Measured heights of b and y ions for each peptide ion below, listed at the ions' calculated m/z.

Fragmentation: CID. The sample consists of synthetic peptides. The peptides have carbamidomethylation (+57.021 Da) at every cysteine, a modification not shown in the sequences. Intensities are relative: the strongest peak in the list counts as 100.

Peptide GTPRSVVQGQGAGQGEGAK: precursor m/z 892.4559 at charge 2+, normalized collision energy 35
(275.171, 13) "y3"
(404.214, 7) "y4"
(412.230, 10) "b4"
(461.235, 23) "y5"
(499.262, 3) "b5"
(589.294, 7) "y6"
(598.331, 13) "b6"
(646.315, 37) "y7"
(662.342, 7) "b14++"
(697.399, 47) "b7"
(717.353, 17) "y8"
(755.374, 7) "b16++"
(764.895, 13) "y16++"
(774.374, 40) "y9"
(783.885, 3) "b17++"
(813.421, 100) "y17++"
(819.403, 23) "b18++"
(825.458, 60) "b8"
(863.945, 7) "y18++"
(882.479, 17) "b9"
(959.454, 60) "y11"
(1010.538, 37) "b10"
(1067.559, 10) "b11"
(1087.513, 20) "y12"
(1138.596, 43) "b12"
(1186.581, 20) "y13"
(1195.618, 13) "b13"
(1285.650, 7) "y14"
(1323.676, 30) "b14"
(1372.682, 13) "y15"
(1380.698, 7) "b15"
(1509.740, 40) "b16"
(1566.762, 3) "b17"
(1637.799, 7) "b18"

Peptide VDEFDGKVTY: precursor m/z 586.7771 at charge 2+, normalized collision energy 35
(182.081, 39) "y1"
(215.103, 23) "b2"
(283.129, 45) "y2"
(284.160, 4) "y5++"
(341.674, 2) "y6++"
(344.145, 25) "b3"
(382.197, 9) "y3"
(396.182, 1) "b7++"
(415.208, 2) "y7++"
(445.716, 5) "b8++"
(479.729, 9) "y8++"
(491.214, 17) "b4"
(496.240, 41) "b9++"
(510.292, 6) "y4"
(537.243, 4) "y9++"
(567.314, 35) "y5"
(606.241, 22) "b5"
(663.262, 4) "b6"
(682.341, 53) "y6"
(791.357, 22) "b7"
(829.409, 47) "y7"
(890.425, 58) "b8"
(958.452, 35) "y8"
(991.473, 100) "b9"
(1073.479, 8) "y9"

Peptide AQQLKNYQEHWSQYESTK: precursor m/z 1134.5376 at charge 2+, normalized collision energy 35
(328.162, 4) "b3"
(335.193, 7) "y3"
(441.246, 14) "b4"
(464.235, 15) "y4"
(552.278, 2) "b9++"
(569.341, 7) "b5"
(583.267, 1) "y9++"
(627.298, 32) "y5"
(647.789, 3) "y10++"
(683.383, 14) "b6"
(713.847, 2) "b11++"
(755.357, 13) "y6"
(757.363, 3) "b12++"
(821.392, 6) "b13++"
(842.389, 100) "y7"
(846.447, 21) "b7"
(850.371, 6) "y13++"
(902.924, 11) "b14++"
(914.418, 23) "y14++"
(967.445, 27) "b15++"
(970.961, 35) "y15++"
(974.505, 17) "b8"
(1010.961, 25) "b16++"
(1028.468, 85) "y8"
(1034.990, 32) "y16++"
(1061.485, 42) "b17++"
(1099.019, 5) "y17++"
(1103.548, 48) "b9"
(1165.527, 98) "y9"
(1240.607, 71) "b10"
(1294.570, 57) "y10"
(1422.628, 28) "y11"
(1426.686, 93) "b11"
(1513.718, 28) "b12"
(1585.692, 53) "y12"
(1641.777, 35) "b13"
(1699.735, 86) "y13"
(1804.840, 25) "b14"
(1827.830, 26) "y14"
(1933.883, 21) "b15"
(1940.914, 7) "y15"

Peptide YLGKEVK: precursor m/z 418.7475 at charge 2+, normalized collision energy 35
(147.113, 5) "y1"
(246.181, 51) "y2"
(277.155, 20) "b2"
(280.674, 1) "y5++"
(334.176, 1) "b3"
(337.216, 6) "y6++"
(345.695, 2) "b6++"
(375.224, 4) "y3"
(462.271, 8) "b4"
(503.319, 2) "y4"
(560.340, 100) "y5"
(591.314, 52) "b5"
(673.424, 10) "y6"
(690.382, 8) "b6"

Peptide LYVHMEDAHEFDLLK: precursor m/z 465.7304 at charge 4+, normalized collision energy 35
(277.155, 4) "b2"
(366.168, 2) "b9+++"
(373.281, 3) "y3"
(409.182, 3) "b10+++"
(444.700, 6) "b7++"
(449.880, 4) "y11+++"
(451.243, 3) "y7++"
(486.761, 7) "y8++"
(488.308, 2) "y4"
(495.566, 10) "y12+++"
(496.547, 4) "b12+++"
(513.282, 2) "b4"
(528.589, 100) "y13+++"
(544.275, 2) "y9++"
(548.748, 2) "b9++"
(582.943, 85) "y14+++"
(608.796, 3) "y10++"
(613.269, 2) "b10++"
(635.376, 3) "y5"
(674.316, 8) "y11++"
(742.846, 4) "y12++"
(744.317, 2) "b12++"
(764.419, 2) "y6"
(800.859, 4) "b13++"

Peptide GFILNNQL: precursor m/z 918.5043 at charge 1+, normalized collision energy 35
(318.181, 4) "b3"
(374.203, 9) "y3"
(431.265, 6) "b4"
(488.246, 30) "y4"
(545.308, 15) "b5"
(601.330, 70) "y5"
(659.351, 28) "b6"
(714.414, 47) "y6"
(787.410, 100) "b7"
(861.483, 4) "y7"

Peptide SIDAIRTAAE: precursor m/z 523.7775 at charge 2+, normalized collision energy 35
(148.060, 3) "y1"
(201.123, 20) "b2"
(219.098, 29) "y2"
(290.135, 2) "y3"
(316.150, 14) "b3"
(379.214, 2) "b7++"
(387.187, 15) "b4"
(391.182, 12) "y4"
(414.732, 5) "b8++"
(423.719, 7) "y8++"
(450.251, 25) "b9++"
(480.261, 5) "y9++"
(500.271, 14) "b5"
(547.283, 43) "y5"
(656.373, 21) "b6"
(660.367, 31) "y6"
(731.405, 16) "y7"
(757.420, 6) "b7"
(828.457, 73) "b8"
(846.432, 100) "y8"
(899.495, 61) "b9"

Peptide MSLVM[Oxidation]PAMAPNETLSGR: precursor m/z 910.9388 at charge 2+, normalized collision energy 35
(332.164, 1) "b3"
(431.232, 3) "b4"
(533.304, 2) "y5"
(578.268, 12) "b5"
(622.309, 2) "y12++"
(675.320, 1) "b6"
(695.826, 19) "y13++"
(745.361, 6) "y14++"
(746.358, 5) "b7"
(801.903, 4) "y15++"
(845.419, 1) "y16++"
(873.442, 32) "y8"
(877.398, 18) "b8"
(944.480, 31) "y9"
(948.435, 11) "b9"
(1075.520, 11) "y10"
(1146.557, 4) "y11"
(1159.531, 1) "b11"
(1243.610, 100) "y12"
(1288.573, 2) "b12"
(1390.645, 18) "y13"

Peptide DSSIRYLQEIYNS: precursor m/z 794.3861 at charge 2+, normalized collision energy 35
(383.156, 20) "y3"
(496.240, 6) "y4"
(546.770, 13) "b9++"
(559.283, 8) "b5"
(603.312, 32) "b10++"
(625.283, 9) "y5"
(684.843, 27) "b11++"
(693.357, 1) "y11++"
(722.347, 3) "b6"
(736.873, 2) "y12++"
(741.865, 29) "b12++"
(753.341, 13) "y6"
(835.431, 22) "b7"
(866.425, 2) "y7"
(963.489, 28) "b8"
(1029.489, 5) "y8"
(1092.532, 28) "b9"
(1185.590, 3) "y9"
(1205.616, 100) "b10"
(1368.679, 35) "b11"

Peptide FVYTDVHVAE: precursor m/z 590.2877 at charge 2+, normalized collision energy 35
(219.098, 23) "y2"
(247.144, 23) "b2"
(318.166, 1) "y3"
(410.207, 6) "b3"
(431.708, 3) "b7++"
(455.225, 12) "y4"
(467.219, 15) "y8++"
(481.243, 6) "b8++"
(511.255, 8) "b4"
(516.761, 18) "b9++"
(554.293, 15) "y5"
(626.282, 7) "b5"
(669.320, 10) "y6"
(725.350, 5) "b6"
(770.368, 24) "y7"
(862.409, 3) "b7"
(933.431, 100) "y8"
(961.478, 5) "b8"
(1032.515, 15) "b9"